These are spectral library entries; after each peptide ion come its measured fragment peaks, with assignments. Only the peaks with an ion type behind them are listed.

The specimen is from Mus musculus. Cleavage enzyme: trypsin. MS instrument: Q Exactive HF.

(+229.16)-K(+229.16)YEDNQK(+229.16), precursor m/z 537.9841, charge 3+
136.076 [7] (imm(Y)),
230.171 [100] (tag ion),
294.218 [10] (b1^2),
376.276 [22] (y1),
440.272 [8] (b3^2),
497.785 [30] (b4^2),
504.334 [9] (y2),
587.428 [6] (b1),
618.379 [24] (y3),
733.407 [6] (y4),
994.570 [7] (b4),
1025.512 [10] (y6)
ID confidence: confident

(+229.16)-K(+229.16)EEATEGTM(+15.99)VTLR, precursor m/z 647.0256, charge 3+
158.093 [7] (y1-NH3),
175.119 [31] (y1),
230.170 [100] (tag ion),
288.203 [6] (y2),
358.739 [11] (b2^2),
423.261 [19] (b3^2),
458.779 [7] (b4^2),
509.304 [8] (b5^2),
573.825 [10] (b6^2),
602.333 [11] (b7^2),
625.692 [30] (p-CH4SO^3),
643.854 [10] (b8-H2O^2),
652.860 [17] (b8^2),
729.428 [12] (y7-CH4SO)
ID confidence: confident

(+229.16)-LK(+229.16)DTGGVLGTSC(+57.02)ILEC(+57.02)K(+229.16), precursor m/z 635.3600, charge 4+
133.043 [25] (imm(C(cam))),
230.171 [77] (tag ion),
376.276 [57] (y1),
408.274 [32] (b3^2),
487.309 [9] (b5^2),
515.819 [43] (b6^2),
536.307 [57] (y2),
565.354 [100] (b7^2),
621.896 [50] (b8^2),
647.340 [13] (y3-H2O),
650.407 [50] (b9^2),
665.350 [45] (y3),
691.926 [19] (b10-H2O^2),
700.930 [16] (b10^2),
735.442 [15] (b11-H2O^2),
744.449 [8] (b11^2),
778.434 [29] (y4),
1030.629 [10] (b6),
1101.700 [7] (a7),
1129.697 [11] (b7)
ID confidence: fairly confident